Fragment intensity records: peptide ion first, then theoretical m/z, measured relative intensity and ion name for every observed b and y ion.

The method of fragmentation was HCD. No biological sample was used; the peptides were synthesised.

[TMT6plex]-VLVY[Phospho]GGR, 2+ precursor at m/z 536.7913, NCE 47
175.119 100 y1
232.140 12 y2
289.162 17 y3
329.239 67 b1
442.323 66 b2
532.192 10 y4
541.391 49 b3
631.260 11 y5
744.344 23 y6
784.421 7 b4
898.464 9 b6

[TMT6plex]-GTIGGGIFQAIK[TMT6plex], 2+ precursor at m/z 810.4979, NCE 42
287.192 33 b1
376.276 100 y1
388.239 85 b2
489.360 41 y2
501.323 35 b3
558.345 24 b4
560.397 38 y3
615.366 21 b5
672.388 84 b6
688.456 19 y4
785.472 62 b7
835.524 23 y5
932.540 34 b8
948.608 4 y6
1005.629 4 y7
1060.599 38 b9
1062.651 7 y8
1119.672 14 y9
1131.636 24 b10
1232.756 3 y10
1244.720 8 b11
1333.804 2 y11

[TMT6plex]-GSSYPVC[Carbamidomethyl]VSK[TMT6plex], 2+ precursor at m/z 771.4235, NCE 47
287.192 33 b1
374.224 56 b2
376.276 28 y1
461.256 100 b3
463.308 40 y2
562.376 14 y3
624.319 62 b4
721.372 9 b5
722.407 17 y4
820.440 8 b6
821.475 7 y5
918.528 11 y6
980.471 4 b7

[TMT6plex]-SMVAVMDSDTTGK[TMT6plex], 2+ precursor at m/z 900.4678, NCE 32
317.202 25 b1
376.276 100 y1
433.297 22 y2
448.243 35 b2
534.345 13 y3
547.311 59 b3
618.348 75 b4
635.393 35 y4
717.417 37 b5
750.419 10 y5
837.452 40 y6
952.478 19 y7
963.484 31 b7
1050.516 5 b8
1083.519 30 y8
1165.543 19 b9
1182.587 21 y9
1253.625 28 y10
1352.693 8 y11
1367.638 10 b11
1483.733 5 y12

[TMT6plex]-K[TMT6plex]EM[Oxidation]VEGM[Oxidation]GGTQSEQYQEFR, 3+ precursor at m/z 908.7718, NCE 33
175.119 46 y1
294.218 15 b1++
322.187 100 y2
358.739 54 b2++
432.257 31 b3++
451.230 31 y3
481.791 23 b4++
546.312 62 b5++
574.823 31 b6++
579.289 38 y4
587.428 15 b1
648.341 23 b7++
676.851 8 b8++
705.362 15 b9++
716.471 15 b2
742.352 46 y5
819.915 15 b11++
870.410 54 y6
927.953 23 b13++
999.453 31 y7
1086.485 69 y8
1091.617 8 b5
1214.544 31 y9
1315.591 15 y10
1372.613 8 y11
1429.634 23 y12

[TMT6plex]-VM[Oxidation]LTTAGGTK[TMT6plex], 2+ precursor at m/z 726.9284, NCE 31
329.239 100 b1
376.276 50 y1
476.274 33 b2
534.345 17 y3
589.358 33 b3
591.366 83 y4
662.403 67 y5
690.406 33 b4
763.451 50 y6
864.499 83 y7
977.583 50 y8
1124.618 50 y9